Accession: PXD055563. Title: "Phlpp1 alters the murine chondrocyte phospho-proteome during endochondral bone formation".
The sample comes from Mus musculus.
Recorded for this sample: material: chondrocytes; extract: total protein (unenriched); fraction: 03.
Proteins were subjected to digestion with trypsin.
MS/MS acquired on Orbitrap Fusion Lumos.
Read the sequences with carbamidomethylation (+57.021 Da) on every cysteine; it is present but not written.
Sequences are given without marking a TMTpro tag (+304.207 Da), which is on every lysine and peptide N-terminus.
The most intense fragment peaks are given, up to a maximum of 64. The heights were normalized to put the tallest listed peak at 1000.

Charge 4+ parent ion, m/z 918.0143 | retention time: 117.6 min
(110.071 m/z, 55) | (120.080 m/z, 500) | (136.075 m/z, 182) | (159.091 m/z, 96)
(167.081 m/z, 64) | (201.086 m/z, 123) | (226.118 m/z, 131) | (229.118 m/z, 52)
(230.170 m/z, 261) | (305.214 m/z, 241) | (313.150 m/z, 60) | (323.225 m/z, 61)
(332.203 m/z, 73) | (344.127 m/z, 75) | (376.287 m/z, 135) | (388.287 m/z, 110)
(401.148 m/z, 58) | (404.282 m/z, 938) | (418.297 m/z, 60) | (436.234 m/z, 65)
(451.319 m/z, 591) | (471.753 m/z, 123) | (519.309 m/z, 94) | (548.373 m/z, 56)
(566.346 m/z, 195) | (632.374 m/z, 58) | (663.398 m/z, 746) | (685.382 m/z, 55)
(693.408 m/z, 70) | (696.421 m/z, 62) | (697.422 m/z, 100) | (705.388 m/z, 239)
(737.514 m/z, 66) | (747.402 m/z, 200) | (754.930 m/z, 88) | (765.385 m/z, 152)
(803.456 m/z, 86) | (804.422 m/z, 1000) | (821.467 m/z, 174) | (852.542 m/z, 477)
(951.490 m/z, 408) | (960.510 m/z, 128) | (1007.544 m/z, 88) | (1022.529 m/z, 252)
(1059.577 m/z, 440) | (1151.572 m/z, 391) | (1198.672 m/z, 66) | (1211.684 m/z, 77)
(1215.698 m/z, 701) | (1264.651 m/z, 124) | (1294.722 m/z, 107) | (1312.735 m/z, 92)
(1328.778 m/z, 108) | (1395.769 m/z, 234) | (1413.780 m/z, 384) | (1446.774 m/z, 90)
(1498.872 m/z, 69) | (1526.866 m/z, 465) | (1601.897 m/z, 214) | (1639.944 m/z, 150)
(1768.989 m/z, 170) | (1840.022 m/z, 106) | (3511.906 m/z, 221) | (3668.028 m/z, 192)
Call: KDGSASGTTLLEALDCILPPTRPTDK 0.80; alternatively KDGSASGTTLLEALDCILPPTRTPDK 0.20
The peaks leave doubt about the order of one residue pair.
Measured neutral mass: 3668.028 Da
Peaks accounted for (top candidate): tag ion at 305.214; y1 at 451.319; y2 at 566.346; b1 at 737.514; b10-18(2+) at 754.930; b2 at 852.542; y8-17 at 1198.672; b7 at 1211.684; y8 at 1215.698; b8-18 at 1294.722; b8 at 1312.735; y9 at 1328.778; b9-18 at 1395.769; b9 at 1413.780; a10 at 1498.872; b10 at 1526.866; y11 at 1601.897; b11 at 1639.944; b12 at 1768.989; b13 at 1840.022